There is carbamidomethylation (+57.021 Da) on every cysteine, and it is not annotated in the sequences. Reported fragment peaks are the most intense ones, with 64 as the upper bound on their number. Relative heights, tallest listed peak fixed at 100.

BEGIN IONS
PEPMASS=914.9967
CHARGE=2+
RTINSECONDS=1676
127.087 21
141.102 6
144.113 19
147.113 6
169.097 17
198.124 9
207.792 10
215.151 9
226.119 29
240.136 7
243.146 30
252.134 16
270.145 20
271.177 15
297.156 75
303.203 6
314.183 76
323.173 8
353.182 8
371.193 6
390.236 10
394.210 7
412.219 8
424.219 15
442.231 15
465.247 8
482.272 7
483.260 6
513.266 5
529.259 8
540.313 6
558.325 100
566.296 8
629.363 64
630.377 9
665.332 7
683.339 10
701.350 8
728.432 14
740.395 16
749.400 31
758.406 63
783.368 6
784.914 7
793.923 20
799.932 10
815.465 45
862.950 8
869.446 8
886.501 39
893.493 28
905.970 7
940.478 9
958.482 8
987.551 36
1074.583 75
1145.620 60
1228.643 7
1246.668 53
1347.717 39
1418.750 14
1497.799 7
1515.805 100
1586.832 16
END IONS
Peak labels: 147.113 [y1], 303.203 [y3], 390.236 [y4], 558.325 [y6], 629.363 [y7], 728.432 [y8], 815.465 [y9], 886.501 [y10], 987.551 [y11], 1074.583 [y12], 1145.620 [y13], 1246.668 [y14], 1347.717 [y15], 1418.750 [y16], 1515.805 [y17], 758.406 [y17^2], 1586.832 [y18], 793.923 [y18^2], 243.146 [b2], 314.183 [b3], 482.272 [b5], 540.313 [y6-H2O], 1497.799 [y17-H2O], 749.400 [y17-H2O^2], 784.914 [y18-H2O^2], 226.119 [b2-NH3], 297.156 [b3-NH3], 394.210 [b4-NH3], 465.247 [b5-NH3], 566.296 [b6-NH3], 144.113 [a1], 215.151 [a2], 141.102 [int. AP-CO], 169.097 [int. AP], 240.136 [int. AAP], 252.134 [int. PAT-H2O], 270.145 [int. PAT], 371.193 [int. PATT], 412.219 [int. PASGV], 442.231 [int. PATTA], 529.259 [int. PATTAS]
Sequences that fit:
- K(carb)AAPATTASTASVAPASGVK, moderate
- (carb)-KAAPATTASTASVAPASGVK, very low
The doubt is over which residue is modified.

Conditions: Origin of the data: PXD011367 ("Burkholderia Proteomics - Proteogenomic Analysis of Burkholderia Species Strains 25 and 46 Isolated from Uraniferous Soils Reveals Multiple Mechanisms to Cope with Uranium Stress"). The sample derives from Burkholderia sp. H5.7(2011). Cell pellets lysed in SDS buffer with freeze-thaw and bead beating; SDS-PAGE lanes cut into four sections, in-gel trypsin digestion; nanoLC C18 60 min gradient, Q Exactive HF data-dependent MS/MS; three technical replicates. Recorded for this sample: strain: SRS-46; genome: SAMN08567954; material: cells; treatment: untreated (no uranium); dose: 0 µM uranium; time: 1 day; medium: 4 M medium with 0.04% yeast extract. The digestion used trypsin.